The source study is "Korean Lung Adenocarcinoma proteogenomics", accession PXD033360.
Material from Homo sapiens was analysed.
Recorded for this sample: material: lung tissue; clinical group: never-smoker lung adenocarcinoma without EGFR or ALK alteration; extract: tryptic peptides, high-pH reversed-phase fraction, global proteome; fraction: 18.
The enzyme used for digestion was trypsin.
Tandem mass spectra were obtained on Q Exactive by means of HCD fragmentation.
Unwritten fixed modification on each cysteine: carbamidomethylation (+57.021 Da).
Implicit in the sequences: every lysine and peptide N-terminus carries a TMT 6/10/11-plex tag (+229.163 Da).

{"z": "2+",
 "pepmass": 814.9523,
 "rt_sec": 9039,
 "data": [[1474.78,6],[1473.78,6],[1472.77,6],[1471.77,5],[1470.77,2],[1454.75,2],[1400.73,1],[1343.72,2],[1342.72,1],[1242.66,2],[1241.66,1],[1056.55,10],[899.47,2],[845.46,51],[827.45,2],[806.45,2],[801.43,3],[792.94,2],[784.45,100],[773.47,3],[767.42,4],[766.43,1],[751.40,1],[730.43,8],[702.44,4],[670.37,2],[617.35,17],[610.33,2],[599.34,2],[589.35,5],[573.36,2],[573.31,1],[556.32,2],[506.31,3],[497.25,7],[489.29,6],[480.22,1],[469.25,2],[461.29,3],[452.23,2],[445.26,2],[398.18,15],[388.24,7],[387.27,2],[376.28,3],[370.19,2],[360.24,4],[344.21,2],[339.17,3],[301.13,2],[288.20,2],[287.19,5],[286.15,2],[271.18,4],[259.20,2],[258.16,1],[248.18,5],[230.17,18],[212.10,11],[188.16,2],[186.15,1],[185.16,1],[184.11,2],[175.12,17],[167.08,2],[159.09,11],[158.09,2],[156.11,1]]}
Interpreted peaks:
158.09	y1-NH3
159.09	immonium W
175.12	y1
184.11	internal PN-CO
212.10	internal PN
230.17	whole tag
258.16	internal WV-CO
259.20	a1
271.18	y2-NH3
286.15	internal WV
287.19	b1
288.20	y2
301.13	internal NW
360.24	a2
387.27	y3
388.24	b2
398.18	internal PNW
461.29	a3
489.29	b3
497.25	internal PNWV
556.32	y4-NH3
573.36	y4
589.35	a4
599.34	b4-H2O
610.33	internal PNWVI
617.35	b4
670.37	y5-NH3
702.44	a5
730.43	b5
767.42	y6-NH3
784.45	y6
806.45	precursor-NH3²⁺
827.45	b6-H2O
845.46	b6
899.47	y7
1056.55	b8
1241.66	y10
1242.66	y10 M+1
1342.72	y11
1343.72	y11 M+1
Match: GTTQIDPNWVIR
Reliability: 99%
Alternatives: nothing close
Share of listed intensity explained: 83%; From protein: Thrombospondin-2 (THBS2, P35442); Location: 971-982; Species: Homo sapiens; Stretches of unproven order: P7-N8